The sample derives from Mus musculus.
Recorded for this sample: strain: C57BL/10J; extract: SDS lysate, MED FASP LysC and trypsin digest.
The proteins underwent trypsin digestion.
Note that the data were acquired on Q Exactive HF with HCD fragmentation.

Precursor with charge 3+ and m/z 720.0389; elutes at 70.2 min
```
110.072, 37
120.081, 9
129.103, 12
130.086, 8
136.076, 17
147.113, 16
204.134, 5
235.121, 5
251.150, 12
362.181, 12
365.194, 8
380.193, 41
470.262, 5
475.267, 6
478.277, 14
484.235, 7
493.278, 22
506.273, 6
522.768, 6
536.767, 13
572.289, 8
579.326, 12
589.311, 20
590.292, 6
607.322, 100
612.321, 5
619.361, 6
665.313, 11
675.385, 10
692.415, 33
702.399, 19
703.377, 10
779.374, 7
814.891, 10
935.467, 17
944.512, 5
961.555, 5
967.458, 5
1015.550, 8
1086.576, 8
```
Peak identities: {"147.113": "y1", "944.512": "y9", "1015.550": "y10", "1086.576": "y11", "612.321": "y12++", "935.467": "b7", "536.767": "b8++", "572.289": "b9++", "665.313": "b11++", "779.374": "b13++", "814.891": "b14++", "129.103": "y1-H2O", "130.086": "y1-NH3", "110.072": "Imm-H", "136.076": "Imm-Y"}
Candidates:
1. YERELMLHAADVEALQAAK [fairly high, 90%]
Precursor error: +2.8 ppm
Matched intensity: 32%
Bond coverage: 8 of 18
Source protein: Nucleoprotein TPR (Tpr, F6ZDS4)
Protein's organism: Mus musculus